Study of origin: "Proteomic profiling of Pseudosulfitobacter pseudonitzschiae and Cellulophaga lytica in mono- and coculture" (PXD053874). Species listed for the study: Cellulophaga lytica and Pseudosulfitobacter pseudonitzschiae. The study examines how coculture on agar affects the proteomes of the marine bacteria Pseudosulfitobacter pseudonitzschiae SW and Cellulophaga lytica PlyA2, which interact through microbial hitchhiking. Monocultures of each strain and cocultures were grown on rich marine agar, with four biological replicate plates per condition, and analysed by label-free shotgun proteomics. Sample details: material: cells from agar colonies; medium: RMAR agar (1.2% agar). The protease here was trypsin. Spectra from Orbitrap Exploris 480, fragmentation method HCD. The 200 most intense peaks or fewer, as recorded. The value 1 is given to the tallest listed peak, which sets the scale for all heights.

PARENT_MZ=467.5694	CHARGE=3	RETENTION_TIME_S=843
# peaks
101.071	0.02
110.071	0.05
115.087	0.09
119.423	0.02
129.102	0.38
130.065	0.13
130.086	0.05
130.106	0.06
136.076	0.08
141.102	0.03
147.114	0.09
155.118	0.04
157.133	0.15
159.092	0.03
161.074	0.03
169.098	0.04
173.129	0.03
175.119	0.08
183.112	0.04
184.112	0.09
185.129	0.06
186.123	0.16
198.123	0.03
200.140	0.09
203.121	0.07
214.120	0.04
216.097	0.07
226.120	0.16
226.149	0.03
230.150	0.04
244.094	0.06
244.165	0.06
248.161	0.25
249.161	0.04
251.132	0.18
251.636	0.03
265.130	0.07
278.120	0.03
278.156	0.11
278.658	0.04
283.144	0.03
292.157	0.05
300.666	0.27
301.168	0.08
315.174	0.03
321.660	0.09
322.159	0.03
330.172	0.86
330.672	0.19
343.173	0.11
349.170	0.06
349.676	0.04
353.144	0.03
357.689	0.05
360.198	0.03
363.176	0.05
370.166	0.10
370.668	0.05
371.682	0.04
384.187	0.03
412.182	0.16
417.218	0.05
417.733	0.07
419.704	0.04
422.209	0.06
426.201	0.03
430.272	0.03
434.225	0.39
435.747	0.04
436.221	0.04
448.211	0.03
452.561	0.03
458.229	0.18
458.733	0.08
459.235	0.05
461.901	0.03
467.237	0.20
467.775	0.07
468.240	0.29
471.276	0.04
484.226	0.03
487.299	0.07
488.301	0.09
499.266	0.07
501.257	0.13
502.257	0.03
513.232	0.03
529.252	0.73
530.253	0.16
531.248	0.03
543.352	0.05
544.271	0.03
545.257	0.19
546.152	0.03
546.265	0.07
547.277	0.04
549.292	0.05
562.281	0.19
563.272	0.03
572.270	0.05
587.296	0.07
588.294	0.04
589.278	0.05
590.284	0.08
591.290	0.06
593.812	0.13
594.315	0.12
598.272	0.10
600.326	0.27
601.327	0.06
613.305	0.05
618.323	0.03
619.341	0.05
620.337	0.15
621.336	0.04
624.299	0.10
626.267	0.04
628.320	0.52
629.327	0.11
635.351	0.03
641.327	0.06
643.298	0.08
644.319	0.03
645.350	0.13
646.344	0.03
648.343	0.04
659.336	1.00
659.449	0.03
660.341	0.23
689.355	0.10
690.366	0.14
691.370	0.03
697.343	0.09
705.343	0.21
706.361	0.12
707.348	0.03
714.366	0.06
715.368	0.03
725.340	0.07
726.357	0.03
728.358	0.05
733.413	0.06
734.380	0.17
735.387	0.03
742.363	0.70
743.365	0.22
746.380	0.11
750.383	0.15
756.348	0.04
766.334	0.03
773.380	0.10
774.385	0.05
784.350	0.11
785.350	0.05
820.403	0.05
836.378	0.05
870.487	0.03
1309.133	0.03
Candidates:
1. GREWVNPQGETK (confident)
Mods: none | Molecular formula: C60H93N19O20 | Precursor error: +1.4 ppm | Explained intensity: 53% | Backbone bonds with an ion: 8 of 11 | Source protein: DUF3127 domain-containing protein (Celly_1000, F0RE67) | Position in protein: 67-78 | Species: Cellulophaga lytica | Stretches of unproven order: G1-E3, G9-E10
Marked peaks: 101.071 = Q immonium, 129.102 = y1-H2O, 130.086 = y1-NH3, 130.106 = y1-H2O isotope, 147.114 = y1, 159.092 = W immonium, 186.123 = internal-VN-CO, 198.123 = internal-PQ-CO, 214.120 = internal-VN, 226.120 = internal-PQ, 230.150 = y2-H2O, 248.161 = y2, 265.130 = b4++, 315.174 = a3, 321.660 = y6-NH3++, 322.159 = y6-NH3++ isotope, 330.172 = y6++, 330.672 = y6++ isotope, 343.173 = b3, 363.176 = b6-NH3++, 371.682 = b6++, 412.182 = internal-PQGE, 434.225 = y4, 501.257 = a4, 502.257 = a4 isotope, 513.232 = internal-PQGET, 529.252 = b4, 530.253 = b4 isotope, 544.271 = y5-H2O, 545.257 = y5-NH3, 546.265 = y5-NH3 isotope, 562.281 = y5, 600.326 = a5, 601.327 = a5 isotope, 628.320 = b5, 629.327 = b5 isotope, 641.327 = y6-H2O, 659.336 = y6, 660.341 = y6 isotope, 714.366 = a6, 715.368 = a6 isotope, 725.340 = b6-NH3, 742.363 = b6, 743.365 = b6 isotope, 756.348 = y7-NH3, 773.380 = y7, 774.385 = y7 isotope